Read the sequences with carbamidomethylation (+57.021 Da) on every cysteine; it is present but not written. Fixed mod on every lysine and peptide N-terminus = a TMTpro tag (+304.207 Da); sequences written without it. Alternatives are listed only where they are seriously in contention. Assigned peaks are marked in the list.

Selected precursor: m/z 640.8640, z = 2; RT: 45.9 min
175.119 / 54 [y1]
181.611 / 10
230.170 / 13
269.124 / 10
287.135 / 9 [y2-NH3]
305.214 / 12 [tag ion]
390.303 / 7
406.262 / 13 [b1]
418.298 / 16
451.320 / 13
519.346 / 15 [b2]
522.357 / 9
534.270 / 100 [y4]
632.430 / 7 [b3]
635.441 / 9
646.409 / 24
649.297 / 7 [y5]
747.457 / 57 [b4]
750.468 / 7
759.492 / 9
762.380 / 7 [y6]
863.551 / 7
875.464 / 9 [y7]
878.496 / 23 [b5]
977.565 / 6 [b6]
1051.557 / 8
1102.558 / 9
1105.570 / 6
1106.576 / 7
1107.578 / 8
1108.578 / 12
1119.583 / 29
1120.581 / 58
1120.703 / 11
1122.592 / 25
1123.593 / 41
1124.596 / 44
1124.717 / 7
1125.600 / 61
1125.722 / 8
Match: TILDMVER [0.99]
PTMs: only the fixed ones
Mass error: +0.3 ppm
Explained intensity: 40%
Cleavages seen: 7 of 7
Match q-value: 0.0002
Protein match: Lysine-specific demethylase 4B (KDM4B, O94953)
Residues: 156-163
Protein's organism: Homo sapiens
Neutral mass: 1279.713 Da
Stretches of unproven order: none

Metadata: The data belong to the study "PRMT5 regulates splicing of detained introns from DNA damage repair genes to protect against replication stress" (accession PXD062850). Origin (species): Homo sapiens. The study asks why Merkel cell carcinoma cells are sensitive to PRMT5 inhibition. Cells were treated with a PRMT5 inhibitor for 4, 8 or 12 days and profiled by multiplexed TMT proteomics, alongside CRISPR screening and transcriptome analysis of detained intron splicing. Sample conditions: material: Merkel cell carcinoma cells. Peptides were generated by digestion with trypsin. Peptides were fragmented with HCD and the spectra were recorded on Orbitrap Eclipse.